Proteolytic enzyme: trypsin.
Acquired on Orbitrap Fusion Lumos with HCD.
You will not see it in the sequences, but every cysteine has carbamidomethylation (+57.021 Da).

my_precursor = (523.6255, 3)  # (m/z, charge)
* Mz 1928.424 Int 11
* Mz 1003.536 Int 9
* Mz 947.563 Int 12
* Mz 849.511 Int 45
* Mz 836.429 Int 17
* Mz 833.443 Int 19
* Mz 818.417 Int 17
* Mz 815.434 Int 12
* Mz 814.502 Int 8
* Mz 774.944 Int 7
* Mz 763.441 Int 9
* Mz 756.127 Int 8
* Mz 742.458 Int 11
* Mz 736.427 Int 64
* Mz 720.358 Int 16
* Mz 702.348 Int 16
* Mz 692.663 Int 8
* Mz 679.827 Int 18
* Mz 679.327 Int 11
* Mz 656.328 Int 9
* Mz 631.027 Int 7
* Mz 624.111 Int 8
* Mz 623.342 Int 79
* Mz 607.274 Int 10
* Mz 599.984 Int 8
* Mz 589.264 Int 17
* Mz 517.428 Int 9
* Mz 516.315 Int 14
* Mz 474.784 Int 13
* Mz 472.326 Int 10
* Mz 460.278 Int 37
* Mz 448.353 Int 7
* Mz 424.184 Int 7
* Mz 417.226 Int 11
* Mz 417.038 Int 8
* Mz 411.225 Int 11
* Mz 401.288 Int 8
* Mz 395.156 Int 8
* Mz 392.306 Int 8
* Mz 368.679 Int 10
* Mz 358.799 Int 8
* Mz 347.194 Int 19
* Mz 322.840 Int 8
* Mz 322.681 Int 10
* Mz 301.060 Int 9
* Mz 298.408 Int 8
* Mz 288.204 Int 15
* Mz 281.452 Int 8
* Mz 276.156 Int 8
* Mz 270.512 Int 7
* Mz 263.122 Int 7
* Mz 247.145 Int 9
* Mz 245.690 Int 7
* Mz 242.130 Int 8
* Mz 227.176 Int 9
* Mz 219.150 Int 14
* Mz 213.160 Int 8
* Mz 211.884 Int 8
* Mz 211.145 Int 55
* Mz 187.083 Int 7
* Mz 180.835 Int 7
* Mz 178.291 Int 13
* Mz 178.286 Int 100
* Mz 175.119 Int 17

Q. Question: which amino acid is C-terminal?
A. K, that is, lysine.

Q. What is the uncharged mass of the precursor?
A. Take the m/z, subtract 1.00728, multiply what remains by 3, and you get 1567.855 Da.

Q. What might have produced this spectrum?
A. VFESGSILLYLAEK
Est. probability: 99%

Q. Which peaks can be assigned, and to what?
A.
623.342 y5
736.427 y6
849.511 y7
460.278 y4
347.194 y3
833.443 b8
589.264 b6-H2O
702.348 b7-H2O
720.358 b7
219.150 a2
516.315 y9-H2O++
815.434 b8-H2O
607.274 b6
247.145 b2
276.156 y2

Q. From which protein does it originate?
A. Disulfide-bond oxidoreductase YghU (yghU, Q46845), residues 115 to 128.